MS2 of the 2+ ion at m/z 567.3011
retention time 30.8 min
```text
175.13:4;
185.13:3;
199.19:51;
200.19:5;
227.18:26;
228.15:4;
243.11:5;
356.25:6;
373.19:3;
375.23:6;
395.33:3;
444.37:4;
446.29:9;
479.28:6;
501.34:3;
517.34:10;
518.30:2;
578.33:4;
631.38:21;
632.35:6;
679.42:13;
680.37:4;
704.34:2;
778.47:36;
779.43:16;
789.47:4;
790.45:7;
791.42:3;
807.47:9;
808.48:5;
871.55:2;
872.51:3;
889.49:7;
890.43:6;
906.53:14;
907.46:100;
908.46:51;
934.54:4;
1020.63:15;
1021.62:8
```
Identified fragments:
m/z 907.46: y8
m/z 908.46: y8 13C
m/z 199.19: a2
m/z 778.47: y7
m/z 227.18: b2
m/z 631.38: y6
m/z 779.43: y7 13C
m/z 1020.63: y9
m/z 517.34: y5
m/z 446.29: y4
m/z 1021.62: y9 13C
m/z 889.49: y8-H2O
m/z 356.25: b3
m/z 632.35: y6 13C
m/z 375.23: y3
m/z 175.13: y1
m/z 518.30: y5 13C
Rank 1: IIEFNAAAER
How sure: 99%
Elemental formula: C50H80N14O16
Mass error: -0.0 ppm
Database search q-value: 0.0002
Observed mass: 1132.588 Da
Stretches of unproven order: A8-E9

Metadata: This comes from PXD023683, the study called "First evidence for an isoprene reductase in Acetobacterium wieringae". Experimental condition: organism: enrichment culture (Acetobacterium wieringae and Comamonas sp.); material: cells; medium: H2/bicarbonate minimal medium; treatment: isoprene; time: 10 days. Protein cleavage by trypsin. Precursors were fragmented using HCD; instrument: Orbitrap Fusion Lumos. The fragment scans are low resolution (about ±0.5 m/z).